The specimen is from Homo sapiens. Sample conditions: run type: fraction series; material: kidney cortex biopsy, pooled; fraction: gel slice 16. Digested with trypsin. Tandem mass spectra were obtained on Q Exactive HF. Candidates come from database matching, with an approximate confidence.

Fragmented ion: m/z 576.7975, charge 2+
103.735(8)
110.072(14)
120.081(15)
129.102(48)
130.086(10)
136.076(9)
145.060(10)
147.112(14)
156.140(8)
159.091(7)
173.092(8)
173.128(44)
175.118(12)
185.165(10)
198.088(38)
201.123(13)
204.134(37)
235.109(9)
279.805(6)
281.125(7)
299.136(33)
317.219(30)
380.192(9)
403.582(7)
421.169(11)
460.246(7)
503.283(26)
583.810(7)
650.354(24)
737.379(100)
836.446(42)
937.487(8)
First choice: GSATVSFGELGK (firm)
Mods: none
Formula: C50H81N13O18
Error: -1.6 ppm
Intensity explained: 83%
Bonds covered: 9 of 11
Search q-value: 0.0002
From protein: Arginine-hydroxylase NDUFAF5, mitochondrial (NDUFAF5, Q5TEU4)
Position in protein: 322-333
Matched peaks:
- y(1) +K, 147.112
- y(2) +G, 204.134
- y(3) +L, 317.219
- y(5) +GE, 503.283
- y(6) +F, 650.354
- y(7) +S, 737.379
- y(8) +V, 836.446
- y(9) +T, 937.487
- b(2) +GS, 145.060
- y(1)-H2O, 129.102
- y(1)-NH3, 130.086
- y(9)-H2O++, 460.246
- b(3)-H2O, 198.088
- b(4)-H2O, 299.136
- internal AT, 173.092
- internal TV-CO, 173.128
- internal TV, 201.123
- internal SF, 235.109
- internal SFGE, 421.169
- imm(F), 120.081